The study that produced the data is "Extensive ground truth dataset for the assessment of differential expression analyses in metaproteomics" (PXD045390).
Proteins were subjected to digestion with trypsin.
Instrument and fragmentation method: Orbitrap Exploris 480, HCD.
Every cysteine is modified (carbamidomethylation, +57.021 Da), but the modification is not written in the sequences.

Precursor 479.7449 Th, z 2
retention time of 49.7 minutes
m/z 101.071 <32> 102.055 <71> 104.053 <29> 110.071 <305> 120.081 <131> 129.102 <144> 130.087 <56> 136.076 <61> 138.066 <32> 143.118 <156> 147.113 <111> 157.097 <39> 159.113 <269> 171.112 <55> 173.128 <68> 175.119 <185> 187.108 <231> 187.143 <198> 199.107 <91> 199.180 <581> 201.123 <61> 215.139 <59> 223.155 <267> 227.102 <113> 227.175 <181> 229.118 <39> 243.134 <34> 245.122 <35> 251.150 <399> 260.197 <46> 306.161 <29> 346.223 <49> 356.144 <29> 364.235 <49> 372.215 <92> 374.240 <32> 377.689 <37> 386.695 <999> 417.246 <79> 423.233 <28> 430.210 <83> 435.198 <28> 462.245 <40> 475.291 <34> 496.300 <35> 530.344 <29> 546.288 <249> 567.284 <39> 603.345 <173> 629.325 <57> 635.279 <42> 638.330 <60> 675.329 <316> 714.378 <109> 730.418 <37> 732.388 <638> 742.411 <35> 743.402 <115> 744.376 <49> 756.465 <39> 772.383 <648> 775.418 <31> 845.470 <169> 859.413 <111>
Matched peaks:
102.06,immonium E
159.11,a2
175.12,y1
187.11,b2
356.14,internal PEE
377.69,y6-H2O^2
386.70,y6^2
417.25,y3
430.21,y7^2
546.29,y4
675.33,y5
772.38,y6
859.41,y7
Peptide: VSPEELER 0.99
Theoretical neutral mass: 957.4767 Da
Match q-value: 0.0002
Measured neutral mass: 957.475 Da
Looks chimeric with: IIEGATNLK (2+, m/z 479.78): y1 147.11, b2 227.18, y2 260.20, y3 374.24, y4 475.29, y6 603.35, y7 732.39, y8 845.47